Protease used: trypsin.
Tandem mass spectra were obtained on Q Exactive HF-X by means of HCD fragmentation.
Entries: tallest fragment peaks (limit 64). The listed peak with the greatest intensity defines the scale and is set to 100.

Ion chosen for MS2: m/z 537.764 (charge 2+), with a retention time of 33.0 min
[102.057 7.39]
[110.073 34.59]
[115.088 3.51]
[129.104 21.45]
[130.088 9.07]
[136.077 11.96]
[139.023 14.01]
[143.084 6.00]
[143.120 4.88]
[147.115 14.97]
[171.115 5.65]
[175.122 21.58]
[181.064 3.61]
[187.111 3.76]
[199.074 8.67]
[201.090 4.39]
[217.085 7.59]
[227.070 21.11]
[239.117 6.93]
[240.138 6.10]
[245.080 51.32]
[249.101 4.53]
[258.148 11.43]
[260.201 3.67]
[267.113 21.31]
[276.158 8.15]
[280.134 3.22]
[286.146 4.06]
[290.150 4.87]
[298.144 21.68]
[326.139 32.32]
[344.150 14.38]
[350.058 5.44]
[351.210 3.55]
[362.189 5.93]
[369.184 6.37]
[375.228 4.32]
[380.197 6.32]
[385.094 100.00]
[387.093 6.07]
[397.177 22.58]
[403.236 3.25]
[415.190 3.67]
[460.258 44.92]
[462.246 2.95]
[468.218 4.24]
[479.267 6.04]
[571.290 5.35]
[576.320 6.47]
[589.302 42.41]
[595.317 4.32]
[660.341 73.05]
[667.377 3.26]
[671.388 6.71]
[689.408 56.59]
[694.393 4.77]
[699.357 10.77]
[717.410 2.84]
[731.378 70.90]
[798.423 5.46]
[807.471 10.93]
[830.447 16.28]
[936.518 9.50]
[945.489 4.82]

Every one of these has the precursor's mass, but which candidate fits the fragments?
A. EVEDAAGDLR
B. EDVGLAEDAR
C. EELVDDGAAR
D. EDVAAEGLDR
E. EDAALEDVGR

D: EDVAAEGLDR.

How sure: very strong, 99%
Explained peaks: 175.122 y1, 290.150 y2, 403.236 y3, 460.258 y4, 589.302 y5, 660.341 y6, 731.378 y7, 830.447 y8, 245.080 b2, 344.150 b3, 415.190 b4, 571.290 y5-H2O, 286.146 y5-H2O^2, 227.070 b2-H2O, 326.139 b3-H2O, 397.177 b4-H2O, 468.218 b5-H2O, 102.057 a1, 217.085 a2, 115.088 int AA-CO, 143.084 int AA, 143.120 int VA-CO, 171.115 int VA, 201.090 int AE
Further peaks fit a co-eluting peptide: HEIVGYVEK, 2+, precursor 537.29. Ions: 147.115 y1, 267.113 b2, 276.158 y2, 375.228 y3, 380.197 b3, 479.267 b4, 595.317 y5, 699.357 b6, 798.423 b7, 807.471 y7, 936.518 y8